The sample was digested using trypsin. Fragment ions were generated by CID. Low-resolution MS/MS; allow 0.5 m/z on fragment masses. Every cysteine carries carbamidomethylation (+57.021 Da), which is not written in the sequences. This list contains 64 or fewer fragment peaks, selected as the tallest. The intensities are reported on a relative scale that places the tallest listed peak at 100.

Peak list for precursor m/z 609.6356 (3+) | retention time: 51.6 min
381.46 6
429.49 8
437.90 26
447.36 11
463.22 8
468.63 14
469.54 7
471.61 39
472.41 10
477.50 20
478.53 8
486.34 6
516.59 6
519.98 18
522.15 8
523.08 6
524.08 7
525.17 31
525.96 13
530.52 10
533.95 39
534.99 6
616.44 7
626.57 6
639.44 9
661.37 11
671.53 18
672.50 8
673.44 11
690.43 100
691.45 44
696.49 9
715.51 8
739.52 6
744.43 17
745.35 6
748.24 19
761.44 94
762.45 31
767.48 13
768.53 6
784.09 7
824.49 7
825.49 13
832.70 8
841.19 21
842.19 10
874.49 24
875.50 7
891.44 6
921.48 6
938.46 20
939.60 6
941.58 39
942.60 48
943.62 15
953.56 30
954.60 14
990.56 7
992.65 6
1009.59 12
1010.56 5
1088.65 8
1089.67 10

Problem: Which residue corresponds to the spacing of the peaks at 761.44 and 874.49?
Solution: Observed difference: 113.05. Matching residue: leucine or isoleucine (L/I). Residue mass: 113.08.

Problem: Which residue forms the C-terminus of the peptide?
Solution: Lysine (K)

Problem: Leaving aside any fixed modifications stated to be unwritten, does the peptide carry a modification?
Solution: No, none to report.

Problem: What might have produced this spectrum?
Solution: KPLNDQAGELANENADK (99%)

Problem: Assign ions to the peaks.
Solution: 447.36 [y4+]; 690.43 [y6+]; 761.44 [y7+]; 874.49 [y8+]; 437.90 [y8++]; 696.49 [b6+]; 767.48 [b7+]; 824.49 [b8+]; 953.56 [b9+]; 477.50 [b9++]; 533.95 [b10++]; 626.57 [b12++]; 748.24 [b14++]; 744.43 [y7-NH3+]; 841.19 [b16++ or y16-H2O++]; 691.45 [y6+ M+1]; 745.35 [y7-NH3+ M+1]; 762.45 [y7+ M+1]; 768.53 [b7+ M+1]; 875.50 [y8+ M+1]; 954.60 [b9+ M+1]

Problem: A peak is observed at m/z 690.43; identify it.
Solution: For m/z 690.43, the assignment is y6+: the last 6 residues (NENADK), charge 1+.

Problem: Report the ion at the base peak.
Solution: Ion: y6+. m/z: 690.43. Corresponds to the last 6 residues (NENADK), charge 1+.

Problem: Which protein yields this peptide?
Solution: Cell wall-binding protein associated metalloendopeptidase (Bd0398, Q6MQR2, Bdellovibrio bacteriovorus), residues 150 to 166.